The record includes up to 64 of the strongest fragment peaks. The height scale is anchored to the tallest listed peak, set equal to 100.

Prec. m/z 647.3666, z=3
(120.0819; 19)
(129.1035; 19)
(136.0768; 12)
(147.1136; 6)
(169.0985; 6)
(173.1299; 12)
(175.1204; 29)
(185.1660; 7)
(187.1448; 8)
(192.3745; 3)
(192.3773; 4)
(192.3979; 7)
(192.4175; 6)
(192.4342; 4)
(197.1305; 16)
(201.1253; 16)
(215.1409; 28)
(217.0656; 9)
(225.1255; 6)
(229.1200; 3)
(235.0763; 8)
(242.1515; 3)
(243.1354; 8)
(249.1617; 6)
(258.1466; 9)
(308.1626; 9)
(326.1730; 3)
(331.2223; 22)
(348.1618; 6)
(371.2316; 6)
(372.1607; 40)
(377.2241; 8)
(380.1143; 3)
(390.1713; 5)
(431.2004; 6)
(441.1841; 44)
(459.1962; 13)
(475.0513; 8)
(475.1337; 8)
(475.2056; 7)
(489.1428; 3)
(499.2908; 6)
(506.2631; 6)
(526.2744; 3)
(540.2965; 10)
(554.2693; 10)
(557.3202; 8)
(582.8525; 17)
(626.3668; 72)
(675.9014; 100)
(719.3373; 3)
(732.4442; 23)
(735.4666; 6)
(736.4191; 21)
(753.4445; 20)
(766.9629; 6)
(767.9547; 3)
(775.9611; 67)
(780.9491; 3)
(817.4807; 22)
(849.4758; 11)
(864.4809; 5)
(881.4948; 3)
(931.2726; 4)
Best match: ELM[Oxidation]SLVSGLLQPVPERR - firm, 99%
Modified residues: oxidation on M3
Precursor error: +11.3 ppm
Bonds covered: 11 of 16
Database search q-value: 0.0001
Order not shown by the fragments: E1-L2, G8-L10, P12-V13, P14-E15
Explained peaks: {"175.1204": "y1", "331.2223": "y2", "557.3202": "y4", "753.4445": "y6", "377.2241": "y6^2", "881.4948": "y7", "582.8525": "y10^2", "626.3668": "y11^2", "675.9014": "y12^2", "732.4442": "y13^2", "775.9611": "y14^2", "849.4758": "y15^2", "243.1354": "b2", "390.1713": "b3", "540.2965": "y4-NH3", "736.4191": "y6-NH3", "864.4809": "y7-NH3", "817.4807": "y15-CH4SO^2", "225.1255": "b2-H2O", "326.1730": "b3-CH4SO", "372.1607": "b3-H2O", "459.1962": "b4-H2O", "215.1409": "a2", "173.1299": "SL-CO internal", "197.1305": "PV internal", "201.1253": "SL internal", "217.0656": "M[Oxidation]S-H2O internal", "235.0763": "M[Oxidation]S internal", "242.1515": "LQ internal", "258.1466": "SGL internal", "348.1618": "LM[Oxidation]S internal", "371.2316": "SGLL internal"}

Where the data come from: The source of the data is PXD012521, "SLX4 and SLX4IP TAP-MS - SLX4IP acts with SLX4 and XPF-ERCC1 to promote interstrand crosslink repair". Origin (species): Homo sapiens. Sample details: strain: HEK293T; material: cells; genotype: stable expression of C-terminal SFB-tagged SLX4IP; treatment: untreated; extract: tandem affinity purification (streptavidin and S-protein beads). Cleaved with trypsin. The fragmentation method was HCD, and the measurements were made on Q Exactive.